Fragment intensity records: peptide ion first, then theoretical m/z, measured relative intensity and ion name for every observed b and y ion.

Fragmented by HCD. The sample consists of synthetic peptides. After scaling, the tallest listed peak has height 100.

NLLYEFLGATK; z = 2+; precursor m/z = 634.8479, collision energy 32
{928.477, 100} [y8]
{1041.562, 77} [y9]
{228.134, 64} [b2]
{341.218, 47} [b3]
{765.414, 37} [y7]
{376.219, 28} [y4]
{636.372, 24} [y6]
{489.303, 15} [y5]
{248.160, 8} [y2]
{319.198, 6} [y3]
{147.113, 4} [y1]
{464.742, 1} [y8++]
{1154.646, 1} [y10]

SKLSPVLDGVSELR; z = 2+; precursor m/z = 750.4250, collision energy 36
{1084.600, 100} [y10]
{660.367, 86} [y6]
{1171.632, 56} [y11]
{216.134, 40} [b2]
{329.218, 30} [b3]
{888.479, 30} [y8]
{1284.716, 28} [y12]
{775.394, 24} [y7]
{288.203, 21} [y2]
{416.250, 19} [b4]
{175.119, 13} [y1]
{987.547, 13} [y9]
{504.278, 6} [y4]
{542.803, 5} [y10++]
{417.246, 4} [y3]
{603.346, 2} [y5]
{586.320, 1} [y11++]
{612.372, 1} [b6]
{706.909, 1} [y13++]

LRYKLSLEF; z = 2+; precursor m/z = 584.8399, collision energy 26
{502.300, 100} [b8++]
{874.551, 30} [b7]
{166.086, 17} [y1]
{674.435, 17} [b5]
{437.779, 11} [b7++]
{761.467, 11} [b6]
{295.129, 10} [y2]
{561.351, 9} [b4]
{1003.594, 8} [b8]
{270.192, 6} [b2]
{495.245, 4} [y4]
{899.487, 4} [y7]
{408.213, 3} [y3]

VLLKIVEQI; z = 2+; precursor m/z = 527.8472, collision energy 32
{213.160, 100} [b2]
{842.535, 65} [y7]
{795.534, 56} [b7]
{132.102, 54} [y1]
{567.423, 46} [b5]
{666.491, 36} [b6]
{454.339, 35} [b4]
{923.592, 21} [b8]
{326.244, 20} [b3]
{729.451, 20} [y6]
{260.160, 18} [y2]
{955.619, 11} [y8]
{389.203, 4} [y3]
{398.271, 4} [b7++]
{488.271, 3} [y4]
{601.356, 2} [y5]

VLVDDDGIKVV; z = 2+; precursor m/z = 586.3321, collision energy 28
{959.504, 100} [y9]
{213.160, 73} [b2]
{860.436, 44} [y8]
{345.250, 15} [y3]
{1072.589, 15} [y10]
{745.409, 12} [y7]
{217.155, 9} [y2]
{955.509, 9} [b9]
{827.415, 8} [b8]
{312.228, 6} [b3]
{515.355, 6} [y5]
{630.382, 6} [y6]
{480.256, 5} [y9++]
{536.798, 5} [y10++]
{1054.578, 5} [b10]
{118.086, 3} [y1]
{427.255, 3} [b4]
{527.793, 3} [b10++]
{478.258, 2} [b9++]
{714.330, 2} [b7]
{542.282, 1} [b5]
{657.309, 1} [b6]

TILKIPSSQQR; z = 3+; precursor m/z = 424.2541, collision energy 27
{702.353, 100} [y6]
{528.812, 33} [y9++]
{215.139, 31} [b2]
{351.680, 26} [y6++]
{815.437, 22} [y7]
{518.268, 14} [y4]
{408.222, 11} [y7++]
{472.270, 10} [y8++]
{605.300, 10} [y5]
{431.236, 7} [y3]
{303.178, 6} [y2]
{569.402, 5} [b5]
{175.119, 3} [y1]
{585.354, 3} [y10++]
{259.638, 2} [y4++]
{328.223, 2} [b3]
{456.318, 2} [b4]

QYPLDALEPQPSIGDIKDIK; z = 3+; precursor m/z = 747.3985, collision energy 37
{1085.620, 100} [y10]
{788.451, 32} [y7]
{260.197, 31} [y2]
{147.113, 30} [y1]
{1310.731, 29} [y12]
{616.403, 26} [y5]
{503.319, 16} [y4]
{988.567, 15} [y9]
{292.129, 13} [b2]
{375.224, 13} [y3]
{543.314, 12} [y10++]
{901.535, 12} [y8]
{688.330, 9} [b6]
{801.414, 7} [b7]
{389.182, 5} [b3]
{655.869, 5} [y12++]
{731.430, 5} [y6]
{930.457, 5} [b8]
{720.391, 4} [y13++]
{933.486, 3} [b17++]

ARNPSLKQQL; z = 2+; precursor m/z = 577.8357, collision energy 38
{767.452, 100} [b7]
{639.357, 80} [b6]
{448.259, 33} [b8++]
{526.273, 29} [b5]
{342.188, 28} [b3]
{895.511, 25} [b8]
{228.146, 15} [b2]
{132.102, 9} [y1]
{260.160, 9} [y2]
{512.288, 7} [b9++]
{516.314, 4} [y4]
{384.230, 3} [b7++]
{388.219, 3} [y3]

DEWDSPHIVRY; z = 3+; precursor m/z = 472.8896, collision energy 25
{586.796, 100} [y9++]
{493.756, 45} [y8++]
{245.077, 21} [b2]
{436.243, 17} [y7++]
{392.727, 14} [y6++]
{344.200, 9} [y5++]
{784.446, 8} [y6]
{182.081, 7} [y1]
{437.251, 6} [y3]
{550.335, 6} [y4]
{871.478, 5} [y7]
{687.394, 3} [y5]
{986.505, 3} [y8]
{338.182, 2} [y2]
{618.294, 2} [b10++]
{651.317, 2} [y10++]

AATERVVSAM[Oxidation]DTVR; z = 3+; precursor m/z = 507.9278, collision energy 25
{690.351, 100} [y12++]
{795.367, 20} [y7]
{490.262, 17} [y4]
{637.297, 16} [y5]
{725.870, 15} [y13++]
{143.081, 13} [b2]
{639.827, 12} [y11++]
{628.341, 11} [b6]
{727.410, 8} [b7]
{319.152, 7} [y5++]
{354.671, 6} [y6++]
{398.187, 6} [y7++]
{708.334, 6} [y6]
{375.235, 5} [y3]
{575.306, 5} [y10++]
{814.442, 5} [b8]
{885.479, 4} [b9]
{314.674, 3} [b6++]
{175.119, 2} [y1]
{244.129, 2} [b3]
{364.208, 2} [b7++]
{407.725, 2} [b8++]
{529.273, 2} [b5]
{894.435, 2} [y8]
{274.187, 1} [y2]
{443.243, 1} [b9++]
{447.721, 1} [y8++]

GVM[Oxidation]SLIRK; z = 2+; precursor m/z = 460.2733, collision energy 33
{616.414, 100} [y5]
{763.449, 61} [y6]
{382.228, 54} [y6++]
{157.097, 46} [b2]
{147.113, 40} [y1]
{416.298, 27} [y3]
{529.382, 25} [y4]
{304.133, 14} [b3]
{303.214, 12} [y2]
{308.711, 3} [y5++]
{773.434, 3} [b7]
{391.165, 2} [b4]

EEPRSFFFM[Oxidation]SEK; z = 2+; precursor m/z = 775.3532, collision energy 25
{646.311, 100} [y10++]
{710.832, 19} [y11++]
{147.113, 12} [y1]
{1403.594, 11} [b11]
{363.187, 10} [y3]
{893.415, 8} [b7]
{1040.484, 7} [b8]
{1187.519, 7} [b9]
{276.155, 6} [y2]
{510.223, 5} [y4]
{657.291, 5} [y5]
{259.092, 4} [b2]
{594.263, 4} [b9++]
{512.246, 3} [b4]
{746.347, 3} [b6]
{804.360, 3} [y6]
{1038.460, 3} [y8]
{1274.551, 3} [b10]
{520.745, 2} [b8++]
{702.300, 2} [b11++]
{1291.614, 2} [y10]